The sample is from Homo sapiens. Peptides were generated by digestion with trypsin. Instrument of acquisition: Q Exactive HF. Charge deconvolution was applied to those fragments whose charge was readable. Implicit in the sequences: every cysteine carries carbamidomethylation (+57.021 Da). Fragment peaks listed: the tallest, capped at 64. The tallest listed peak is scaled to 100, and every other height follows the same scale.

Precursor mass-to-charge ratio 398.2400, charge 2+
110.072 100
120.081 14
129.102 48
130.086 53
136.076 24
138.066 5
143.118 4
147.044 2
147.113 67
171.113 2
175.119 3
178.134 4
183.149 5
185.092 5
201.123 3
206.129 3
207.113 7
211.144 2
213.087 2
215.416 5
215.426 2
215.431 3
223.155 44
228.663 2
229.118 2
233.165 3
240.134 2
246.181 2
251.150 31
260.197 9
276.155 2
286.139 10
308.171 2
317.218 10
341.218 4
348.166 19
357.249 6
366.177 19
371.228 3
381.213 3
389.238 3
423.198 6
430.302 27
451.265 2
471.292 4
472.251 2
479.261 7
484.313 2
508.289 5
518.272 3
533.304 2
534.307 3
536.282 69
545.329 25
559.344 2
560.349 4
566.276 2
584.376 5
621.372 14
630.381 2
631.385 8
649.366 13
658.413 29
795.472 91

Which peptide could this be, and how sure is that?
HIDLGIK (confidence 90%) / HLDIGLK (confidence 10%)

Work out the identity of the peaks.
* 110.072 = imm H
* 795.472 = prec
* 536.282 = b_5
* 147.113 = y_1
* 130.086 = y_1-NH3
* 129.102 = y_1-H2O
* 223.155 = a_2
* 251.150 = b_2
* 658.413 = y_6
* 430.302 = y_4
* 545.329 = y_5
* 366.177 = b_3
* 348.166 = b_3-H2O
* 621.372 = a_6
* 649.366 = b_6
* 317.218 = y_3
* 286.139 = internal DLG
* 260.197 = y_2
* 479.261 = b_4
* 508.289 = a_5
* 143.118 = internal LG-CO
* 201.123 = internal ID-CO
* 389.238 = prec-H2O++
* 518.272 = b_5-H2O
* 229.118 = internal ID
* 171.113 = internal LG
* 451.265 = a_4
* 240.134 = b_4++

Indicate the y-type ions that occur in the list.
y1, y2, y3, y4, y5 and y6.

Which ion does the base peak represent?
You are looking at imm H at m/z 110.072, which corresponds to the immonium ion of histidine.

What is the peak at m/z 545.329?
m/z 545.329, ion y_5, the last 5 residues (DLGIK), charge 1+.

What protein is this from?
Large ribosomal subunit protein uL5 (RPL11, P62913), residues 112 to 118 (not unique: other genes encoding it, 1).